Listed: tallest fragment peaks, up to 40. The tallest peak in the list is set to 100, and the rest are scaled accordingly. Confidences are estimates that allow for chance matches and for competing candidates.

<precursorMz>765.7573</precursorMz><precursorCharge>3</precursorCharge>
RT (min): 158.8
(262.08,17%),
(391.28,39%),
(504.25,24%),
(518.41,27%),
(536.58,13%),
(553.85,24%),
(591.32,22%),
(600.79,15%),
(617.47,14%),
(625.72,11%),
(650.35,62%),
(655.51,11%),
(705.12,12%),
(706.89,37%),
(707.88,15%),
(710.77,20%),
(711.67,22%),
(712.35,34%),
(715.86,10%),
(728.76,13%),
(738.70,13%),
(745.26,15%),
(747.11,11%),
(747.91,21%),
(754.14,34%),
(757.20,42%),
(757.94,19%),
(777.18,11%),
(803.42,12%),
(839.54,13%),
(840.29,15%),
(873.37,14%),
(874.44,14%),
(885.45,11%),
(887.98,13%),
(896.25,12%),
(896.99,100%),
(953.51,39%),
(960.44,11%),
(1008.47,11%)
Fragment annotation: 262.08 (y2+), 391.28 (y3+), 504.25 (y4+), 617.47 (y5+), 745.26 (y6+), 873.37 (y7+), 747.11 (y13++), 803.42 (b5+), 591.32 (b9++), 655.51 (b10++), 712.35 (b11++), 840.29 (b13++), 896.99 (b14++), 953.51 (b15++), 1008.47 (b16-H2O++)
ID: [TMT6plex]-LLFAEYSAGQLQQIIESR - high
Formula: C101[13C]4H168N25[15N]O31; Theoretical neutral mass: 2294.2473 Da; Error: +1.2 ppm; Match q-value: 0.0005

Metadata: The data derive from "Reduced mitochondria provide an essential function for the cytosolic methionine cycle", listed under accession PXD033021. The sample under study is from Paratrimastix pyriformis. Sample details: material: cells; tmt channels: differential centrifugation subcellular fractions (LOPIT). Protease for the digest: trypsin. Instrument: Orbitrap Fusion (fragmentation by CID). Expect fragment mass errors of up to 0.5 m/z.